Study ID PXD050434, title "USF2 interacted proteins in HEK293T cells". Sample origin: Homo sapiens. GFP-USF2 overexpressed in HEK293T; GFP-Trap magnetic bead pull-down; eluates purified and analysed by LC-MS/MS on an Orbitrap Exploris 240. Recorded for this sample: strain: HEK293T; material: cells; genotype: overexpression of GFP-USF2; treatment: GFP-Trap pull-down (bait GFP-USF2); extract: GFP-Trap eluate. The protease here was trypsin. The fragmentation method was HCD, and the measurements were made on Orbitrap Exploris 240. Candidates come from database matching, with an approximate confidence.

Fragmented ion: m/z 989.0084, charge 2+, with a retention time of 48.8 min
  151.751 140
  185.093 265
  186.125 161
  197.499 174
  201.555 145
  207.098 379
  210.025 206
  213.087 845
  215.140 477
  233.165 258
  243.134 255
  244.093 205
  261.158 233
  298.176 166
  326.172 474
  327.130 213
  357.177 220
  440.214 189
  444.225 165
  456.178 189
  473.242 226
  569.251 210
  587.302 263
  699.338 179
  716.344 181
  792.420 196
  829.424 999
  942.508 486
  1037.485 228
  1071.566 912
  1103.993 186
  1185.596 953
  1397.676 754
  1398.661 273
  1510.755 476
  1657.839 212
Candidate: KLSEEEILENPDLFLTS
ID confidence: near certain, 99%
Modifications: none | Monoisotopic mass: 1975.9990 Da | Mass error: +1.6 ppm | Intensity explained: 80% | Backbone bonds with an ion: 10 of 16
Marked peaks: 829.424 is b7, 1185.596 is b10, 1071.566 is b9, 213.087 is int. PD, 1397.676 is b12, 942.508 is b8, 215.140 is int. LT, 1510.755 is b13, 326.172 is int. PDL, 207.098 is y2, 185.093 is int. PD-CO, 587.302 is b5, 233.165 is int. LF-CO, 243.134 is int. EI, 261.158 is int. LF, 357.177 is int. LEN, 327.130 is int. NPD, 1657.839 is b14, 244.093 is int. EN, 792.420 is y7, 440.214 is int. NPDL, 716.344 is b6, 699.338 is b12++